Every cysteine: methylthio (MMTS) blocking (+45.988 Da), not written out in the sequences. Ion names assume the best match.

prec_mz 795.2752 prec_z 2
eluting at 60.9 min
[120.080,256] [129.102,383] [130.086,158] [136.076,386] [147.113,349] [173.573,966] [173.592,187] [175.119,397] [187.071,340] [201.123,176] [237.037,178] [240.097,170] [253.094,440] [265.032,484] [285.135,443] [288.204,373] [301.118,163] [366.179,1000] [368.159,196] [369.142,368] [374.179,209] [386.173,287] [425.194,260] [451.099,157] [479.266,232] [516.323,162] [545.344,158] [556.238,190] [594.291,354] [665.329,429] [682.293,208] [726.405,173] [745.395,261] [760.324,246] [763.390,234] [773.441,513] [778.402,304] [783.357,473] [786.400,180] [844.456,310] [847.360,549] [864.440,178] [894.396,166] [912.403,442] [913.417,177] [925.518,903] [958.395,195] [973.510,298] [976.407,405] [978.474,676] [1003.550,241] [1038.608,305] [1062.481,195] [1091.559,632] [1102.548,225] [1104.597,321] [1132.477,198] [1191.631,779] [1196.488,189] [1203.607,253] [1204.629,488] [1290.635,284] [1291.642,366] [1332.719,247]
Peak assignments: y7 at 847.36, b2 at 265.03, y7-CH4SO at 783.36, y8-CH4SO at 912.40, y8 at 976.41, immonium Y at 136.08, y1-H2O at 129.10, y1 at 147.11, y3 at 425.19, immonium F at 120.08, y6 at 760.32, y8-H2O at 958.40, y4 at 556.24, y10 at 1196.49, a2 at 237.04, y1-NH3 at 130.09, b4 at 451.10
Hits:
1. CDEGYESGFMMM[Oxidation]K - low, 50%
2. CDEGYESGFMM[Oxidation]MK - low, 40%
From protein: Fibrillin-1 (Fbn1, Q61554) | Position in protein: 1099-1111 | Observed mass: 1588.536 Da

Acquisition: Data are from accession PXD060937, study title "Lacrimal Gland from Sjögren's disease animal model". The origin of the sample is Mus musculus. Conditions of this sample: material: lacrimal gland; strain: NOR/LtJ (NOD-derived); health: Sjögren's disease model (dry eye); time: 38 weeks of age; extract: urea lysate, S-Trap tryptic digest. Digestion enzyme: trypsin. Mass spectrometer Orbitrap Fusion ETD, fragmentation HCD.